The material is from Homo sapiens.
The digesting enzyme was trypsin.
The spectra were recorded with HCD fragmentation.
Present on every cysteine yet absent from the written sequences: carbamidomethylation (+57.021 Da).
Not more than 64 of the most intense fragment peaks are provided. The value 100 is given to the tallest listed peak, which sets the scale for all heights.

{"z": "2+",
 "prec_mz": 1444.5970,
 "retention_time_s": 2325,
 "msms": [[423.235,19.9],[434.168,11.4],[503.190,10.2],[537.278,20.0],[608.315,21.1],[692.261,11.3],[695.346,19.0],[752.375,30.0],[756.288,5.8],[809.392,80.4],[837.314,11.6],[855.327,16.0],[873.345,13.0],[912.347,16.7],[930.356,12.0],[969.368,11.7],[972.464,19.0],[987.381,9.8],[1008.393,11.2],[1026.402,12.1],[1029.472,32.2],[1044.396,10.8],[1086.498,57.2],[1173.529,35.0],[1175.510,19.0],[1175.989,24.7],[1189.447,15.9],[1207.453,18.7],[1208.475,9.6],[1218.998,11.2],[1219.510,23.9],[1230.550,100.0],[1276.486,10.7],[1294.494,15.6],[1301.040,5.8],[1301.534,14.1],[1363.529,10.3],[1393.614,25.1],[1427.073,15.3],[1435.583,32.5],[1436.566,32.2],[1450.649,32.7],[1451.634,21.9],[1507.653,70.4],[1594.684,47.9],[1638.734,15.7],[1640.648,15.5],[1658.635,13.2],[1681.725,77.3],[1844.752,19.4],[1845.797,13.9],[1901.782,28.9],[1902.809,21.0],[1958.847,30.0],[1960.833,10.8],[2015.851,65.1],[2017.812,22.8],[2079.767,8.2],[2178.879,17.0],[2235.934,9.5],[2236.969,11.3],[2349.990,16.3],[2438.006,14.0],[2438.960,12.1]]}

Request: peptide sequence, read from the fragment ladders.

Charge 2+ and m/z 1444.5970 put the neutral mass of the precursor at 2887.179 Da.

In the y series, reading runs from the C-terminus and begins at water plus a proton (19.018):
y? 423.235: +404.217 = a gap that this step does not resolve
y? 537.278: +114.043 = N
y? 608.315: +71.037 = A
y? 695.346: +87.031 = S
y? 752.375: +57.029 = G
y? 809.392: +57.017 = G
y? 972.464: +163.072 = Y
y? 1029.472: +57.008 = G
y? 1086.498: +57.026 = G
y? 1173.529: +87.031 = S
y? 1230.550: +57.021 = G
y? 1393.614: +163.064 = Y
y? 1450.649: +57.035 = G
y? 1507.653: +57.004 = G
y? 1594.684: +87.031 = S
y? 1681.725: +87.041 = S
y? 1958.847: +277.122 = a gap, perhaps N + Y
y? 2015.851: +57.004 = G
y? 2235.934: +220.083 = a gap, perhaps G + Y
y? 2349.990: +114.056 = tentatively N, or G + G
Step from the final y ion to the whole peptide (MH+): 538.20 = a gap that this step does not resolve

Take a proton (1.007) as the start and read the b series from the N-terminus:
b? 873.345: +872.338 = a gap that this step does not resolve
b? 930.356: +57.011 = G
b? 987.381: +57.025 = G
b? 1044.396: +57.015 = G
b? 1207.453: +163.057 = Y
b? 1294.494: +87.041 = S
b? 1658.635: +364.141 = a gap that this step does not resolve

Sequence with mass gaps: [538.20 Da][114.056 Da][220.083 Da]GGGYSSGGYGSGGYGGSAN[404.217 Da].

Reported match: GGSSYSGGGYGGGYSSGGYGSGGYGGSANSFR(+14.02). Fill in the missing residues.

538.20: GGSSYS, 538.202 by calculation
114.056: GG, 114.043 by calculation
220.083: GY, 220.085 by calculation
404.217: SFR(+14.02), 404.217 by calculation
Peptide mass: 2887.171 Da (calculated).

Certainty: very strong
Annotation:
y3 423.235
b5-H2O 434.168
y4 537.278
y5 608.315
b9-H2O 692.261
y6 695.346
y7 752.375
y8 809.392
b10-H2O 855.327
b10 873.345
b11-H2O 912.347
b11 930.356
b12-H2O 969.368
y9 972.464
b12 987.381
b13-H2O 1026.402
y10 1029.472
b13 1044.396
y11 1086.498
y12 1173.529
y26(2+) 1175.510
b14-H2O 1189.447
b14 1207.453
y27(2+) 1218.998
y27(2+) iso1 1219.510
y13 1230.550
b15-H2O 1276.486
b15 1294.494
b16-H2O 1363.529
y14 1393.614
precursor-H2O(2+) 1435.583
y15 1450.649
y16 1507.653
y17 1594.684
b19-H2O 1640.648
b19 1658.635
y18 1681.725
y20 1901.782
y21 1958.847
y22 2015.851
b24 2079.767
y23 2178.879
y24 2235.934
y26 2349.990